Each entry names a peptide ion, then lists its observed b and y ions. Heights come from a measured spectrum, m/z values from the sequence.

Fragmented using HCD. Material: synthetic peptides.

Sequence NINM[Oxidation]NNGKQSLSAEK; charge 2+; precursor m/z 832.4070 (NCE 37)
147.113 | 83% "y1+";
228.134 | 89% "b2+";
276.155 | 66% "y2+";
342.177 | 58% "b3+";
347.193 | 56% "y3+";
434.225 | 100% "y4+";
547.309 | 24% "y5+";
634.341 | 79% "y6+";
762.399 | 51% "y7+";
890.494 | 28% "y8+";
947.516 | 33% "y9+";
1061.559 | 20% "y10+";
1175.601 | 25% "y11+"

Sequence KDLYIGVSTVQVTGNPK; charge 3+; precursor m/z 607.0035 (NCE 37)
147.113 | 60% "y1+";
244.129 | 12% "b2+";
244.166 | 100% "y2+";
358.208 | 13% "y3+";
415.230 | 39% "y4+";
516.278 | 85% "y5+";
520.277 | 33% "b4+";
615.346 | 63% "y6+";
633.361 | 24% "b5+";
690.382 | 69% "b6+";
743.405 | 62% "y7+";
789.451 | 25% "b7+";
842.473 | 17% "y8+"

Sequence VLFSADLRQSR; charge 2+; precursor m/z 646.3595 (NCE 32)
175.119 | 37% "y1+";
213.160 | 33% "b2+";
262.151 | 4% "y2+";
330.201 | 100% "y5++";
360.228 | 5% "b3+";
387.714 | 3% "y6++";
390.210 | 8% "y3+";
466.749 | 7% "y8++";
540.283 | 25% "y9++";
596.825 | 21% "y10++";
633.324 | 5% "b6+";
659.395 | 19% "y5+";
845.459 | 4% "y7+";
902.509 | 3% "b8+";
932.491 | 6% "y8+";
1079.559 | 12% "y9+";
1117.600 | 10% "b10+"

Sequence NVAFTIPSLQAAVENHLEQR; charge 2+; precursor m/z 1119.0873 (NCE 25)
175.119 | 2% "y1+";
214.119 | 3% "b2+";
285.156 | 11% "b3+";
432.220 | 6% "y3+";
432.224 | 6% "b4+";
533.272 | 8% "b5+";
545.304 | 2% "y4+";
646.356 | 15% "b6+";
682.363 | 2% "y5+";
796.406 | 33% "y6+";
796.413 | 33% "y14++";
852.955 | 8% "y15++";
903.479 | 6% "y16++";
903.481 | 6% "b17++";
925.449 | 8% "y7+";
977.013 | 15% "y17++";
1012.532 | 11% "y18++";
1024.517 | 5% "y8+";
1095.554 | 7% "y9+";
1166.591 | 7% "y10+";
1294.650 | 6% "y11+";
1591.819 | 100% "y14+";
1704.903 | 3% "y15+";
1805.950 | 7% "y16+";
1805.954 | 7% "b17+"

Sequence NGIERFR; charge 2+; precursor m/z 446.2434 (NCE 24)
172.072 | 81% "b2+";
175.119 | 99% "y1+";
285.156 | 79% "b3+";
304.169 | 6% "y4++";
322.187 | 45% "y2+";
360.711 | 19% "y5++";
389.222 | 100% "y6++";
414.198 | 26% "b4+";
478.288 | 61% "y3+";
570.299 | 46% "b5+";
607.331 | 49% "y4+";
717.368 | 60% "b6+";
720.415 | 9% "y5+";
777.437 | 23% "y6+"

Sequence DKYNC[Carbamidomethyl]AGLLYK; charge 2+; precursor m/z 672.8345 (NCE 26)
147.113 | 26% "y1+";
244.129 | 42% "b2+";
310.176 | 49% "y2+";
407.193 | 25% "b3+";
423.260 | 18% "y3+";
461.708 | 3% "b8++";
518.250 | 1% "b9++";
521.235 | 8% "b4+";
536.344 | 4% "y4+";
551.273 | 3% "y9++";
593.366 | 18% "y5+";
615.321 | 43% "y10++";
681.266 | 5% "b5+";
752.303 | 5% "b6+";
809.325 | 4% "b7+";
824.433 | 27% "y7+";
922.409 | 17% "b8+";
938.476 | 64% "y8+";
1035.493 | 32% "b9+";
1101.540 | 100% "y9+";
1198.556 | 14% "b10+"

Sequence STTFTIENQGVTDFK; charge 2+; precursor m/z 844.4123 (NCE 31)
147.113 | 16% "y1+";
189.087 | 12% "b2+";
290.135 | 10% "b3+";
294.181 | 51% "y2+";
409.208 | 23% "y3+";
437.203 | 5% "b4+";
510.256 | 58% "y4+";
538.251 | 8% "b5+";
609.324 | 12% "y5+";
666.346 | 45% "y6+";
780.377 | 3% "b7+";
794.404 | 12% "y7+";
908.447 | 47% "y8+";
1022.479 | 3% "b9+";
1037.490 | 100% "y9+";
1150.574 | 57% "y10+";
1251.622 | 70% "y11+";
1398.690 | 20% "y12+";
1499.738 | 7% "y13+"

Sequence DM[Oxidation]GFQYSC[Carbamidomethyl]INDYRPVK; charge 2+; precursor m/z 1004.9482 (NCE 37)
147.113 | 13% "y1+";
246.181 | 3% "y2+";
263.070 | 69% "b2+";
320.091 | 74% "b3+";
343.234 | 21% "y3+";
467.159 | 9% "b4+";
499.335 | 13% "y4+";
595.218 | 4% "b5+";
662.398 | 100% "y5+";
758.281 | 3% "b6+";
777.425 | 5% "y6+";
891.468 | 22% "y7+";
1004.552 | 10% "y8+";
1164.583 | 15% "y9+";
1251.615 | 28% "y10+";
1414.678 | 20% "y11+";
1542.737 | 4% "y12+"

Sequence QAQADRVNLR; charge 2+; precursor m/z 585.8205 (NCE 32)
175.119 | 65% "y1+";
200.103 | 20% "b2+";
288.203 | 10% "y2+";
328.162 | 11% "b3+";
329.211 | 100% "y5++";
386.725 | 2% "y6++";
399.199 | 2% "b4+";
402.246 | 15% "y3+";
422.243 | 3% "y7++";
442.223 | 3% "b8++";
486.273 | 10% "y8++";
498.765 | 4% "b9++";
501.314 | 23% "y4+";
514.226 | 9% "b5+";
521.791 | 15% "y9++";
657.415 | 26% "y5+";
670.327 | 5% "b6+";
769.395 | 4% "b7+";
772.442 | 1% "y6+";
843.480 | 2% "y7+";
883.438 | 9% "b8+";
971.538 | 1% "y8+";
996.522 | 26% "b9+"

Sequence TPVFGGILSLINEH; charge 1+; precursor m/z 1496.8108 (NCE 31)
156.077 | 40% "y1+";
285.119 | 19% "y2+";
298.176 | 26% "b3+";
399.162 | 63% "y3+";
445.245 | 23% "b4+";
512.246 | 51% "y4+";
559.287 | 36% "b6+";
625.330 | 38% "y5+";
672.372 | 86% "b7+";
712.362 | 100% "y6+";
785.456 | 77% "b8+";
825.446 | 73% "y7+";
872.488 | 40% "b9+";
938.531 | 16% "y8+";
985.572 | 50% "b10+";
995.552 | 16% "y9+";
1052.573 | 42% "y10+";
1098.656 | 41% "b11+";
1199.642 | 46% "y11+";
1212.699 | 14% "b12+";
1341.741 | 24% "b13+"

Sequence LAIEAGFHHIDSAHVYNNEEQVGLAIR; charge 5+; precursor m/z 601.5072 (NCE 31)
175.119 | 8% "y1+";
185.128 | 24% "b2+";
236.666 | 1% "y4++";
265.176 | 1% "y5++";
288.203 | 6% "y2+";
298.213 | 5% "b3+";
314.711 | 3% "y6++";
359.240 | 25% "y3+";
378.740 | 1% "y7++";
427.255 | 3% "b4+";
472.324 | 14% "y4+";
488.754 | 1% "b9++";
498.292 | 1% "b5+";
500.585 | 1% "b14+++";
529.346 | 100% "y5+";
533.607 | 1% "b15+++";
545.296 | 1% "b10++";
555.314 | 1% "b6+";
587.962 | 2% "b16+++";
602.809 | 3% "b11++";
625.976 | 7% "b17+++";
628.414 | 32% "y6+";
663.990 | 10% "b18+++";
707.005 | 11% "b19+++";
750.019 | 5% "b20+++";
750.373 | 10% "b14++";
756.473 | 11% "y7+";
792.705 | 1% "b21+++";
799.907 | 3% "b15++";
881.439 | 2% "b16++";
882.430 | 1% "b24+++";
885.515 | 2% "y8+";
938.460 | 2% "b17++";
995.482 | 3% "b18++";
1060.003 | 6% "b19++";
1124.525 | 5% "b20++";
1188.554 | 1% "b21++";
1204.611 | 1% "b11+"

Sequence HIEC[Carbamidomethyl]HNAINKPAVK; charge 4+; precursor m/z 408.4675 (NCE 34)
147.113 | 30% "y1+";
207.639 | 32% "y4++";
246.181 | 25% "y2+";
251.150 | 23% "b2+";
317.218 | 24% "y3+";
339.145 | 26% "b5++";
380.193 | 7% "b3+";
396.166 | 97% "b6++";
414.271 | 60% "y4+";
420.769 | 2% "y8++";
431.685 | 100% "b7++";
438.884 | 2% "b11+++";
488.227 | 11% "b8++";
540.224 | 9% "b4+";
542.366 | 4% "y5+";
545.248 | 5% "b9++";
656.409 | 7% "y6+";
677.282 | 8% "b5+";
769.493 | 3% "y7+";
791.325 | 3% "b6+";
862.362 | 7% "b7+";
975.447 | 2% "b8+"

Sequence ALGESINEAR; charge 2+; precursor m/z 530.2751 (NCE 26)
175.119 | 2% "y1+";
185.128 | 30% "b2+";
242.150 | 8% "b3+";
246.156 | 4% "y2+";
345.182 | 1% "y6++";
371.193 | 7% "b4+";
375.199 | 3% "y3+";
409.704 | 1% "y7++";
438.215 | 5% "y8++";
458.225 | 2% "b5+";
489.242 | 17% "y4+";
494.757 | 11% "y9++";
571.309 | 1% "b6+";
602.326 | 10% "y5+";
685.352 | 1% "b7+";
689.358 | 41% "y6+";
814.394 | 1% "b8+";
818.400 | 9% "y7+";
875.422 | 100% "y8+";
885.431 | 1% "b9+";
988.506 | 1% "y9+"